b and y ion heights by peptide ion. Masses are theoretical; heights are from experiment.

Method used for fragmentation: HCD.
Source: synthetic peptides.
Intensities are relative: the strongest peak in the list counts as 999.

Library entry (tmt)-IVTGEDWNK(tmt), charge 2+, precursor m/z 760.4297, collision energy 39
343.254 / 999 (b1)
376.276 / 350 (y1)
442.323 / 390 (b2)
490.319 / 210 (y2)
543.370 / 130 (b3)
600.392 / 50 (b4)
676.398 / 320 (y3)
729.434 / 80 (b5)
791.425 / 80 (y4)
844.461 / 260 (b6)
920.468 / 30 (y5)
977.489 / 80 (y6)
1030.541 / 30 (b7)
1078.537 / 110 (y7)
1144.584 / 30 (b8)
1177.605 / 100 (y8)

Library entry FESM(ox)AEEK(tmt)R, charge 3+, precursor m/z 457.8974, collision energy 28
175.119 / 10 (y1)
266.692 / 50 (y2^2)
277.118 / 140 (b2)
331.213 / 20 (y3^2)
395.735 / 20 (y4^2)
431.253 / 70 (y5^2)
504.771 / 50 (y6^2)
548.287 / 999 (y7^2)
612.808 / 320 (y8^2)

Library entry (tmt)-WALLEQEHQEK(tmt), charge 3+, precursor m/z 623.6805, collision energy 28
317.192 / 50 (y3^2)
376.276 / 330 (y1)
385.722 / 739 (y4^2)
416.250 / 110 (b1)
450.243 / 120 (y5^2)
505.318 / 589 (y2)
514.272 / 150 (y6^2)
578.793 / 70 (y7^2)
600.371 / 210 (b3)
618.832 / 649 (b8^2)
633.377 / 999 (y3)
635.335 / 50 (y8^2)
682.862 / 519 (b9^2)
691.878 / 30 (y9^2)
713.455 / 270 (b4)
727.396 / 140 (y10^2)
747.383 / 180 (b10^2)
770.436 / 270 (y4)
842.497 / 290 (b5)
899.478 / 80 (y5)
970.556 / 180 (b6)
1027.537 / 30 (y6)
1099.599 / 400 (b7)

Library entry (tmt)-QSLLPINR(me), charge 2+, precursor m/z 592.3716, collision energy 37
189.135 / 999 (y1)
303.178 / 60 (y2)
358.229 / 569 (b1)
416.262 / 30 (y3)
445.261 / 360 (b2)
513.314 / 310 (y4)
558.345 / 729 (b3)
626.398 / 110 (y5)
671.429 / 909 (b4)
739.482 / 60 (y6)
768.482 / 30 (b5)
826.515 / 180 (y7)
881.566 / 60 (b6)

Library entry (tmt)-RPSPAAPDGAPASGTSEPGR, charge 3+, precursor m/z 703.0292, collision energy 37
175.119 / 70 (y1)
285.682 / 20 (b3^2)
329.193 / 460 (y3)
369.727 / 150 (b5^2)
386.271 / 90 (b1)
405.245 / 260 (b6^2)
453.772 / 70 (b7^2)
458.236 / 30 (y4)
479.733 / 290 (y10^2)
511.285 / 809 (b8^2)
515.252 / 10 (y11^2)
539.796 / 739 (b9^2)
545.268 / 110 (y5)
570.356 / 10 (b3)
575.314 / 649 (b10^2)
623.841 / 80 (b11^2)
646.315 / 80 (y6)
649.802 / 40 (y14^2)
659.359 / 110 (b12^2)
685.321 / 20 (y15^2)
702.875 / 50 (b13^2)
731.386 / 40 (b14^2)
738.446 / 110 (b5)
781.910 / 20 (b15^2)
790.369 / 559 (y8)
809.483 / 330 (b6)
825.426 / 20 (b16^2)
861.406 / 400 (y9)
889.947 / 60 (b17^2)
958.459 / 999 (y10)
966.984 / 10 (b19^2)
1021.563 / 150 (b8)
1029.496 / 50 (y11)
1078.584 / 150 (b9)
1086.517 / 280 (y12)
1149.621 / 330 (b10)
1201.544 / 90 (y13)
1298.597 / 110 (y14)
1369.634 / 10 (y15)